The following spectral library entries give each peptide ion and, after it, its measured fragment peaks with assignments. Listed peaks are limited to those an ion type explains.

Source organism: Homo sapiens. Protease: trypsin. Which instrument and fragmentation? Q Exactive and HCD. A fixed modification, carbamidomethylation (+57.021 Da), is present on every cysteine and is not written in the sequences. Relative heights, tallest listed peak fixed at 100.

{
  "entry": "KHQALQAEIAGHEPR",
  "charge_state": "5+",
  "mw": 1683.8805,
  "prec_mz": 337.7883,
  "peaks": {"666.342": [32, "y6"],"595.297": [38, "y5"],"561.314": [9, "b5-NH3"],"538.280": [13, "y4"],"465.256": [11, "b4"],"448.236": [15, "b4-NH3"],"445.731": [32, "y8-H2O++"],"401.220": [26, "y3"],"395.171": [13, "internal AGHE"],"390.214": [28, "y7++"],"383.202": [10, "y3-H2O"],"380.715": [10, "b7-NH3++"],"353.707": [11, "b6++"],"345.194": [18, "b6-NH3++"],"333.672": [100, "y6++"],"298.158": [38, "y5++"],"289.679": [27, "b5++"],"272.175": [93, "y2"],"269.643": [62, "y4++"],"266.129": [15, "internal AGH"],"175.121": [25, "y1"]}
}
ID confidence: 0.99